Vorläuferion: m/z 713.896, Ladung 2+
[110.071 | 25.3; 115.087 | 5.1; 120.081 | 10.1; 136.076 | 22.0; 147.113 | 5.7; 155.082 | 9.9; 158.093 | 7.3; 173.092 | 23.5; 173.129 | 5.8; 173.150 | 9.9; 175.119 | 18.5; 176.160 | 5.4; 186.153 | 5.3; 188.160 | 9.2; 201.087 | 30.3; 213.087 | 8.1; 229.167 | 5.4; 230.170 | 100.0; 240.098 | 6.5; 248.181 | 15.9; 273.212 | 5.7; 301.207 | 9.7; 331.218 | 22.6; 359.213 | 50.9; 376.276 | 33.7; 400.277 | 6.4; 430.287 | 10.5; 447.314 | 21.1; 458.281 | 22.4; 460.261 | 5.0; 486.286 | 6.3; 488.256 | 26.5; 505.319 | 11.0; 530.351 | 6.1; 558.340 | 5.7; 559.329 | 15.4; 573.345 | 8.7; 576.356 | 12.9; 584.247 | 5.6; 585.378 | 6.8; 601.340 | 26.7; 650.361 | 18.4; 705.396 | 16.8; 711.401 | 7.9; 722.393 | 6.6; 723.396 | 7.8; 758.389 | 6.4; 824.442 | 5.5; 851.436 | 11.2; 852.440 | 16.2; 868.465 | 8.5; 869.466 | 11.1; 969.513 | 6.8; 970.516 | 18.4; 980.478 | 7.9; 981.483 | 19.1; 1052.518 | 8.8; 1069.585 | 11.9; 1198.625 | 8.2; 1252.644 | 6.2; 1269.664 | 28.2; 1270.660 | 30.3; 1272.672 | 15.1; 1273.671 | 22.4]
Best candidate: (+229.16)-EVTYEEAK(+229.16)
Confidence: very high
Modifications: a TMT 6/10/11-plex tag on the N-terminus and a TMT 6/10/11-plex tag on K8
Molecular formula: C58[13C]8H105N11[15N]2O21
Intensity explained: 39%
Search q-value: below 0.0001
Organism: Drosophila melanogaster
Stretches of unproven order: none
Assigned peaks: imm(Y) at 136.076; whole tag at 230.170; a1 at 331.218; b1 at 359.213; y1 at 376.276; a2 at 430.287; y2 at 447.314; b2 at 458.281; b3 at 559.329; y3 at 576.356; y4 at 705.396; b4 at 722.393; b5 at 851.436; y5 at 868.465; y6 at 969.513; b6 at 980.478

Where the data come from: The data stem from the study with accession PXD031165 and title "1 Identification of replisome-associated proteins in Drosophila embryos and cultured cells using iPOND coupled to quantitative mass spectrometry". Species sampled: Drosophila melanogaster. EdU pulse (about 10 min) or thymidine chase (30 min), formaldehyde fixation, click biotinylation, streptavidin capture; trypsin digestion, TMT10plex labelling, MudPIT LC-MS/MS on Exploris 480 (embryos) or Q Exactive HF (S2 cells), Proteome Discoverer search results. Recorded for this sample: extract: iPOND streptavidin pull-down of EdU-labelled nascent chromatin; multiplexed conditions: EdU pulse and thymidine chase replicates. The protease used was trypsin. Ion dissociation was performed by HCD.